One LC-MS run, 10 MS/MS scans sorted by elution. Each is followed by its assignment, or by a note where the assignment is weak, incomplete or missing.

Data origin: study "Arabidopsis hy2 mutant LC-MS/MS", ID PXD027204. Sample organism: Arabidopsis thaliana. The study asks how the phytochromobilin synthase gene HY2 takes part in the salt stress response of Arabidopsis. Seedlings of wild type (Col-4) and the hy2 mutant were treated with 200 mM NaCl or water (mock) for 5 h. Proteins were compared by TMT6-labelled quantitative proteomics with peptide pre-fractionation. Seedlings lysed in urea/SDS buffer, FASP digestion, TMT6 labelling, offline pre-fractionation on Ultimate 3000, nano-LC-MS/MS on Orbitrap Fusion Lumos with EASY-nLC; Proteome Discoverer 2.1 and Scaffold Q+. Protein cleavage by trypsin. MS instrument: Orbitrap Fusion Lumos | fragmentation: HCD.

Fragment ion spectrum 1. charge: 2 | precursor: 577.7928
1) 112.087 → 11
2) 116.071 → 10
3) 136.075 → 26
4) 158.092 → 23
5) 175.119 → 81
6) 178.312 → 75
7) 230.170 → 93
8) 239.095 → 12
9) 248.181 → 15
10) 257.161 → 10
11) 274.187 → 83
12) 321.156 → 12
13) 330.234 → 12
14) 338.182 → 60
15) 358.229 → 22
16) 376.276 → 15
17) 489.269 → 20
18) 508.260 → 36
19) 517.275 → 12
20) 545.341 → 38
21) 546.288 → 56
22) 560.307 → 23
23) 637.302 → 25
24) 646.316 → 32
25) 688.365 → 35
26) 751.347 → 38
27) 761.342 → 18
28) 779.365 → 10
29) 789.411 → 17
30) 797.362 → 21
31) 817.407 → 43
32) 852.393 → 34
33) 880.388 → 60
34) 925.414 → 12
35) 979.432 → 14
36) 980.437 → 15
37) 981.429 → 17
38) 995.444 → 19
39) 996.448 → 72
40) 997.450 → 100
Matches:
* [TMT6plex]-QMAQEYR, 90%
Modifications: a TMT 6/10/11-plex tag on the N-terminus
Calculated monoisotopic mass: 1153.5753 Da
Source protein: Protein SCO1 homolog 2, mitochondrial (HCC2, Q8LAL0)
Position in protein: 214-220
Precursor neutral mass: 1153.571 Da
Residues whose order the peaks leave open: none
Annotated peaks:
1) 112.087 → 11 imm R-NH3
2) 116.071 → 10 ?
3) 136.075 → 26 imm Y
4) 158.092 → 23 y1-NH3+
5) 175.119 → 81 y1+
6) 178.312 → 75 ?
7) 230.170 → 93 tag ion
8) 239.095 → 12 ?
9) 248.181 → 15 ?
10) 257.161 → 10 ?
11) 274.187 → 83 ?
12) 321.156 → 12 y2-NH3+
13) 330.234 → 12 a1+
14) 338.182 → 60 y2+
15) 358.229 → 22 b1+
16) 376.276 → 15 ?
17) 489.269 → 20 b2+
18) 508.260 → 36 ?
19) 517.275 → 12 ?
20) 545.341 → 38 ?
21) 546.288 → 56 ?
22) 560.307 → 23 b3+
23) 637.302 → 25 ?
24) 646.316 → 32 ?
25) 688.365 → 35 b4+
26) 751.347 → 38 ?
27) 761.342 → 18 ?
28) 779.365 → 10 ?
29) 789.411 → 17 a5+
30) 797.362 → 21 y6+
31) 817.407 → 43 b5+
32) 852.393 → 34 ?
33) 880.388 → 60 ?
34) 925.414 → 12 ?
35) 979.432 → 14 ?
36) 980.437 → 15 ?
37) 981.429 → 17 ?
38) 995.444 → 19 ?
39) 996.448 → 72 ?
40) 997.450 → 100 ?
Another precursor seems to contribute: [TMT6plex]-YDENEVR, charge 2, m/z 577.29; its peaks: 274.187 -> y2+, 508.260 -> b2+, 517.275 -> y4+, 637.302 -> b3+, 646.316 -> y5+, 751.347 -> b4+, 761.342 -> y6+, 880.388 -> b5+

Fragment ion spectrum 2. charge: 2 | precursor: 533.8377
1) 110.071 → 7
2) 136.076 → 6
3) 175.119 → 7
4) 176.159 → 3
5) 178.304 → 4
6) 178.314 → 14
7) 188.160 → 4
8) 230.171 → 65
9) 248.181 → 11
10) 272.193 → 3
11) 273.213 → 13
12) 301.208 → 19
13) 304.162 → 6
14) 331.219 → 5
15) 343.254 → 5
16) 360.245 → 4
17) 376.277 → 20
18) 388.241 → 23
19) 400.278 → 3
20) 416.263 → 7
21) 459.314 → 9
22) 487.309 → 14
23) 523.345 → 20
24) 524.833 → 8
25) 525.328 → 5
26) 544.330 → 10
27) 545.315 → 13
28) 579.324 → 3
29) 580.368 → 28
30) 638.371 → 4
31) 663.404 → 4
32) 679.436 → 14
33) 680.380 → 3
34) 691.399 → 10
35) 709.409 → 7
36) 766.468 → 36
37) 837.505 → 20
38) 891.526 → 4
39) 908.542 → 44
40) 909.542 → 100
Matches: no reliable match
Precursor neutral mass: 1065.661 Da

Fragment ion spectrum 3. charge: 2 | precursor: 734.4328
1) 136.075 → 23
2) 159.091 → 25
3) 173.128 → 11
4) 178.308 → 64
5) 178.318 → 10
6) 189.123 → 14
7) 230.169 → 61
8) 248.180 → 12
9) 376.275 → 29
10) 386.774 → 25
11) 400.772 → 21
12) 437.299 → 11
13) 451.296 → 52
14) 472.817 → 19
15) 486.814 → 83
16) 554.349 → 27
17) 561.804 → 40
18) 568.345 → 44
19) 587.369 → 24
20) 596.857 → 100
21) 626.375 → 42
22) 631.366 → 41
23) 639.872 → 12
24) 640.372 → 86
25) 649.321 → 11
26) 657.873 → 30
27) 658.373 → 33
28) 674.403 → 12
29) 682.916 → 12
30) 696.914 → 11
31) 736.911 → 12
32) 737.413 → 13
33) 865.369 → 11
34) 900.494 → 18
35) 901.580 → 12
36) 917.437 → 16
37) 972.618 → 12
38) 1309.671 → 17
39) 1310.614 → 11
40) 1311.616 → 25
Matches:
* [TMT6plex]-K[TMT6plex]NVTAYGSLG, 90%
Modifications: a TMT 6/10/11-plex tag on the N-terminus and a TMT 6/10/11-plex tag on K1
Calculated monoisotopic mass: 1466.8499 Da
Source protein: Ethylene-insensitive protein 2 (EIN2, Q9S814)
Position in protein: 1285-1294
Precursor neutral mass: 1466.851 Da
Residues whose order the peaks leave open: K1-T4
Annotated peaks:
1) 136.075 → 23 imm Y
2) 159.091 → 25 ?
3) 173.128 → 11 ?
4) 178.308 → 64 ?
5) 178.318 → 10 ?
6) 189.123 → 14 y2+
7) 230.169 → 61 tag ion
8) 248.180 → 12 ?
9) 376.275 → 29 ?
10) 386.774 → 25 ?
11) 400.772 → 21 ?
12) 437.299 → 11 ?
13) 451.296 → 52 ?
14) 472.817 → 19 ?
15) 486.814 → 83 b5++
16) 554.349 → 27 ?
17) 561.804 → 40 ?
18) 568.345 → 44 b6++
19) 587.369 → 24 ?
20) 596.857 → 100 b7++
21) 626.375 → 42 ?
22) 631.366 → 41 b8-H2O++
23) 639.872 → 12 ?
24) 640.372 → 86 b8++
25) 649.321 → 11 ?
26) 657.873 → 30 ?
27) 658.373 → 33 ?
28) 674.403 → 12 ?
29) 682.916 → 12 ?
30) 696.914 → 11 b9++
31) 736.911 → 12 ?
32) 737.413 → 13 ?
33) 865.369 → 11 ?
34) 900.494 → 18 ?
35) 901.580 → 12 b4+
36) 917.437 → 16 ?
37) 972.618 → 12 b5+
38) 1309.671 → 17 ?
39) 1310.614 → 11 ?
40) 1311.616 → 25 ?

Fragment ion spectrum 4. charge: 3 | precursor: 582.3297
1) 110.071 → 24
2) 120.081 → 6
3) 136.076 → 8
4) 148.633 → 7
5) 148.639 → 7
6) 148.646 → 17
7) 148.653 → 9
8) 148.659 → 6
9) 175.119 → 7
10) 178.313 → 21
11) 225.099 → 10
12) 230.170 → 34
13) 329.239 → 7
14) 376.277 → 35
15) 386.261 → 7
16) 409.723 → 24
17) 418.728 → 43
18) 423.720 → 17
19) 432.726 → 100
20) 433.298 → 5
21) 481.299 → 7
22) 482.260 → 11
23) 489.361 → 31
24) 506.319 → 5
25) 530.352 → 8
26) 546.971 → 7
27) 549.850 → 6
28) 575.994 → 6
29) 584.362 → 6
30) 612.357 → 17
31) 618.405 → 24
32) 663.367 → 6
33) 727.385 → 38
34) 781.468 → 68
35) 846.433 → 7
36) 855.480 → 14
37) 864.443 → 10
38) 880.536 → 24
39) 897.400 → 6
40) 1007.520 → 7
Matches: not identified
Precursor neutral mass: 1743.967 Da

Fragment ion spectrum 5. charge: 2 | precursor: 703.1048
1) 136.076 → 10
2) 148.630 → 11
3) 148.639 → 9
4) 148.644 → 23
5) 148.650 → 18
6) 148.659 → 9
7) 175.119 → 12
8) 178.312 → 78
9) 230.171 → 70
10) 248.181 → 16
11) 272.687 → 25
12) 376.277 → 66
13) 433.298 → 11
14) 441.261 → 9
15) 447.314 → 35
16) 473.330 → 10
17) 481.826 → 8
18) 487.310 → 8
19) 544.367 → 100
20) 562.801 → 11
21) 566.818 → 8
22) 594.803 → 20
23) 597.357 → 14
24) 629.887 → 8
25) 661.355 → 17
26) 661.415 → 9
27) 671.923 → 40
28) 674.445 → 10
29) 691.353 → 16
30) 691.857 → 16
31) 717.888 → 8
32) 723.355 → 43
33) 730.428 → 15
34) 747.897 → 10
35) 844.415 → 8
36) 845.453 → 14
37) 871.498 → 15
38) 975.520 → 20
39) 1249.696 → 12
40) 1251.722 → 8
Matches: unassigned
Precursor neutral mass: 1404.195 Da

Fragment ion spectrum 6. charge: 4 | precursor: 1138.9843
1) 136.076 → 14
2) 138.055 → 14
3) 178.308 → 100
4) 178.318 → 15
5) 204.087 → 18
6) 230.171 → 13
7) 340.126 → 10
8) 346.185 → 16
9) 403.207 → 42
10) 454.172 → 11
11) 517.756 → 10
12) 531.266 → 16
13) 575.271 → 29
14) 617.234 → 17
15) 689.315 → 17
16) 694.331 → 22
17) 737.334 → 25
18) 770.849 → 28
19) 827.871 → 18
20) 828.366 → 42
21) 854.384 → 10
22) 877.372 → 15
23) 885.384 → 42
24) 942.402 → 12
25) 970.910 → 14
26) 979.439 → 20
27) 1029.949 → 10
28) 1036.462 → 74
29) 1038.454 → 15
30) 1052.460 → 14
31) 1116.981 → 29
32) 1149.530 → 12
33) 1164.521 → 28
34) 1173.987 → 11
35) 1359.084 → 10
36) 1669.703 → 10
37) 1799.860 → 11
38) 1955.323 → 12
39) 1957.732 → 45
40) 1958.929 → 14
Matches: not identified
Precursor neutral mass: 4551.908 Da

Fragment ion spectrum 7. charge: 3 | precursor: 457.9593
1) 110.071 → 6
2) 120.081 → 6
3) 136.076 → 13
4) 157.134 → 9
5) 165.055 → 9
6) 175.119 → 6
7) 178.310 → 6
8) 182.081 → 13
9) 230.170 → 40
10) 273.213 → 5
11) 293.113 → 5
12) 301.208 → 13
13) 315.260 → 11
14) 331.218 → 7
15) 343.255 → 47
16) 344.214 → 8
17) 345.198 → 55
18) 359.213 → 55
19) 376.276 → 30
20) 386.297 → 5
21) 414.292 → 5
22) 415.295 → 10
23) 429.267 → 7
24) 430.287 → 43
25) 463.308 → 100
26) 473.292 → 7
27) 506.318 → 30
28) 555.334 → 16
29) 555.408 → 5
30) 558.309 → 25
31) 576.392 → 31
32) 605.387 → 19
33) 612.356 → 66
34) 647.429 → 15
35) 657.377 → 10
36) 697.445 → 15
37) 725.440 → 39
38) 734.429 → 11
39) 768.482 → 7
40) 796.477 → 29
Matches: unknown
Precursor neutral mass: 1370.856 Da

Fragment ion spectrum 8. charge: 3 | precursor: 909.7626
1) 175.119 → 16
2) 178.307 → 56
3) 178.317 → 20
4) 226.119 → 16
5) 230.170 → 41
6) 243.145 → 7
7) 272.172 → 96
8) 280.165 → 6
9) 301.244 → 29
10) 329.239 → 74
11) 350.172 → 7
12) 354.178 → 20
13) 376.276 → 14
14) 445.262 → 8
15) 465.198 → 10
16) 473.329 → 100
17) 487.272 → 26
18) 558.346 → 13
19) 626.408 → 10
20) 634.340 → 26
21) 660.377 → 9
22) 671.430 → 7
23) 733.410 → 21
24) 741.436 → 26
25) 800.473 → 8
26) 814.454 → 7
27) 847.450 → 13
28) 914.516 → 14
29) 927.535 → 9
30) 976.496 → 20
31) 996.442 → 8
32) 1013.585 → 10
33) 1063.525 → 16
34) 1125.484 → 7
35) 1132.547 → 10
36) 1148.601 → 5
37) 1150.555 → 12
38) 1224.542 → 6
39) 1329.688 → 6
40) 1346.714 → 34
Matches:
* [TMT6plex]-AADFVNESSPQQVEAFDEFDPR, 99%
Modifications: a TMT 6/10/11-plex tag on the N-terminus
Calculated monoisotopic mass: 2726.2663 Da
Precursor neutral mass: 2726.266 Da
Residues whose order the peaks leave open: A1-D3, P10-Q12, A15-D20
Annotated peaks:
1) 175.119 → 16 y1+
2) 178.307 → 56 ?
3) 178.317 → 20 ?
4) 226.119 → 16 ?
5) 230.170 → 41 tag ion
6) 243.145 → 7 ?
7) 272.172 → 96 y2+
8) 280.165 → 6 ?
9) 301.244 → 29 ?
10) 329.239 → 74 ?
11) 350.172 → 7 ?
12) 354.178 → 20 PQQ internal
13) 376.276 → 14 ?
14) 445.262 → 8 ?
15) 465.198 → 10 ?
16) 473.329 → 100 ?
17) 487.272 → 26 b3+
18) 558.346 → 13 ?
19) 626.408 → 10 ?
20) 634.340 → 26 b4+
21) 660.377 → 9 ?
22) 671.430 → 7 ?
23) 733.410 → 21 b5+
24) 741.436 → 26 ?
25) 800.473 → 8 ?
26) 814.454 → 7 ?
27) 847.450 → 13 b6+
28) 914.516 → 14 ?
29) 927.535 → 9 ?
30) 976.496 → 20 b7+
31) 996.442 → 8 y8+
32) 1013.585 → 10 ?
33) 1063.525 → 16 b8+
34) 1125.484 → 7 y9+
35) 1132.547 → 10 b9-H2O+
36) 1148.601 → 5 ?
37) 1150.555 → 12 b9+
38) 1224.542 → 6 y10+
39) 1329.688 → 6 ?
40) 1346.714 → 34 ?
Another precursor seems to contribute: [TMT6plex]-SQLLENVFADPK[TMT6plex], charge 2, m/z 910.03; its peaks: 376.276 -> y1+, 445.262 -> b2+, 473.329 -> y2+, 558.346 -> b3+, 671.430 -> b4+, 800.473 -> b5+, 914.516 -> b6+, 1013.585 -> b7+, 1346.714 -> b10+

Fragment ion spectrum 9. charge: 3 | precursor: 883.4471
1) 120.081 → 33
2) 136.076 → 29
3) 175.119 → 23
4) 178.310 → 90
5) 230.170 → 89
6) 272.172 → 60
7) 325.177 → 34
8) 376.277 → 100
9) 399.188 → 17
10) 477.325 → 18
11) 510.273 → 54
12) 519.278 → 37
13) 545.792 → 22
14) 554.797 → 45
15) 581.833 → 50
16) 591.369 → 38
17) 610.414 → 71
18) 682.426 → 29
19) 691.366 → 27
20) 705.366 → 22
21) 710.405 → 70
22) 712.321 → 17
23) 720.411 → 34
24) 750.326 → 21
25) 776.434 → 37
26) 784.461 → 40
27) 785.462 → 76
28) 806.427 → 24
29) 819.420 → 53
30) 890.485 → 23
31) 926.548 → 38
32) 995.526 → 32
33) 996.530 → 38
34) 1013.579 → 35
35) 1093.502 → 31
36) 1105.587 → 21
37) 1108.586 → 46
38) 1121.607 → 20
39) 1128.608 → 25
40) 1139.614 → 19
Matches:
* [TMT6plex]-EFNSVGDDFNSLSSSIEGGTK[TMT6plex], 80%
Precursor neutral mass: 2647.319 Da
Annotated peaks:
1) 120.081 → 33 imm F
2) 136.076 → 29 ?
3) 175.119 → 23 ?
4) 178.310 → 90 ?
5) 230.170 → 89 tag ion
6) 272.172 → 60 ?
7) 325.177 → 34 ?
8) 376.277 → 100 y1+
9) 399.188 → 17 ?
10) 477.325 → 18 y2+
11) 510.273 → 54 ?
12) 519.278 → 37 ?
13) 545.792 → 22 ?
14) 554.797 → 45 ?
15) 581.833 → 50 ?
16) 591.369 → 38 y4+
17) 610.414 → 71 ?
18) 682.426 → 29 ?
19) 691.366 → 27 ?
20) 705.366 → 22 ?
21) 710.405 → 70 ?
22) 712.321 → 17 ?
23) 720.411 → 34 y5+
24) 750.326 → 21 ?
25) 776.434 → 37 ?
26) 784.461 → 40 ?
27) 785.462 → 76 ?
28) 806.427 → 24 b5+
29) 819.420 → 53 ?
30) 890.485 → 23 ?
31) 926.548 → 38 ?
32) 995.526 → 32 ?
33) 996.530 → 38 ?
34) 1013.579 → 35 ?
35) 1093.502 → 31 b8+
36) 1105.587 → 21 ?
37) 1108.586 → 46 ?
38) 1121.607 → 20 ?
39) 1128.608 → 25 ?
40) 1139.614 → 19 ?

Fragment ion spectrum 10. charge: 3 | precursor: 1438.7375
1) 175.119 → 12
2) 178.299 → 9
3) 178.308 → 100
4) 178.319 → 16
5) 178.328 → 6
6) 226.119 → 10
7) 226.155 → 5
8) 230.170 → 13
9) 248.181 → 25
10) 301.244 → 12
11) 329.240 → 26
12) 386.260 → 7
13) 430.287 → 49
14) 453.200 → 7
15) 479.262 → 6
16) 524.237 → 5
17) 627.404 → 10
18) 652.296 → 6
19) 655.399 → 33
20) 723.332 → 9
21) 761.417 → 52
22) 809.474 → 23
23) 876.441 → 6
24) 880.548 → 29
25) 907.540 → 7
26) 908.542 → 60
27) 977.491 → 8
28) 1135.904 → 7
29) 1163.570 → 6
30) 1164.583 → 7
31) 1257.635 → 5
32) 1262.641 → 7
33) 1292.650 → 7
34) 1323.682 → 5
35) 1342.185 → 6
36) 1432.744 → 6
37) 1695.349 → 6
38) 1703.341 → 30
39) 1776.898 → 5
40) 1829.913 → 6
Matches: no reliable match
Precursor neutral mass: 4313.191 Da